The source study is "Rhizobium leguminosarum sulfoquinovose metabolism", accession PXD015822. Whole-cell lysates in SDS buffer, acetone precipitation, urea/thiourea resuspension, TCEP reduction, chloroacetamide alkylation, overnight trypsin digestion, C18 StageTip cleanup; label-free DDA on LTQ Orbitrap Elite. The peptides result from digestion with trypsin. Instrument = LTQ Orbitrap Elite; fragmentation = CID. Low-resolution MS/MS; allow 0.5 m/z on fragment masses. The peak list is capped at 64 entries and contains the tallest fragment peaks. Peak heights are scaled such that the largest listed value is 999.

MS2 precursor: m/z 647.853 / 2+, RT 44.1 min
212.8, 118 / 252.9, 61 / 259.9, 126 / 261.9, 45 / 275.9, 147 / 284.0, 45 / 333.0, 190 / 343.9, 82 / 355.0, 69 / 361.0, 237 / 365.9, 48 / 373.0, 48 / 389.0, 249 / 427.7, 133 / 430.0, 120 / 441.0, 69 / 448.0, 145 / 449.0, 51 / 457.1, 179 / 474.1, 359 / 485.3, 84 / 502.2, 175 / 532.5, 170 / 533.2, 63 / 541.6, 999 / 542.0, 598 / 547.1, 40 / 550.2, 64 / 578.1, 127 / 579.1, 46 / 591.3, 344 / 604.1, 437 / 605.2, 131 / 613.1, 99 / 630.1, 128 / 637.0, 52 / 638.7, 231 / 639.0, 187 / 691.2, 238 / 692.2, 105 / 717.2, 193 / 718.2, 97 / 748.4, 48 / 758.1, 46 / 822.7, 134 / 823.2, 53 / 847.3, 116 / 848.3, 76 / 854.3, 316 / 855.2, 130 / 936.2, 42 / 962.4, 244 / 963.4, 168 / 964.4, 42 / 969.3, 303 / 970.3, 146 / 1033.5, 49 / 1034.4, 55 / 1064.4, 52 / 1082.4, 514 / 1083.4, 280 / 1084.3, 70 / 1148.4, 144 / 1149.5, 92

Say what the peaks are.
y2 +DK: 261.9
y3 +A: 333.0
y4 +D: 448.0
y5 +V: 547.1
y6 +G: 604.1
y7 +L: 717.2
y8 +H: 854.3
y8^2: 427.7
y9 +D: 969.3
y9^2: 485.3
y10 +I: 1082.4
y10^2: 541.6
y11^2 +V: 591.3
b4: 441.0
b5 +H: 578.1
b6 +L: 691.2
b7 +G: 748.4
b8 +V: 847.3
b9 +D: 962.4
b10 +A: 1033.5
b11 +D: 1148.4
y4-H2O: 430.0
y10-H2O: 1064.4
a5: 550.2
p-H2O^2: 638.7
y4 13C: 449.0
b5 13C: 579.1
y6 13C: 605.2
b6 13C: 692.2
y7 13C: 718.2
b8 13C: 848.3
y8 13C: 855.2
b9 13C: 963.4
y9 13C: 970.3
y10 13C: 1083.4
b11 13C: 1149.5

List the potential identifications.
IVIDHLGVDADK
Conf.: 0.99
Not ruled out: none

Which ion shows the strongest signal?
m/z 541.6 represents y10^2, namely the last 10 residues (IDHLGVDADK), charge 2+.

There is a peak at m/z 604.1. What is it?
You are looking at y6 at m/z 604.1, which corresponds to the last 6 residues (GVDADK), charge 1+.

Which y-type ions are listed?
y2, y3, y4, y5, y6, y7, y8, y9, y10 and y11.

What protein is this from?
Acyl carrier protein AcpP (acpP, Q9RG22, Rhizobium leguminosarum), residues 11 to 22 (shared; other genes: 1).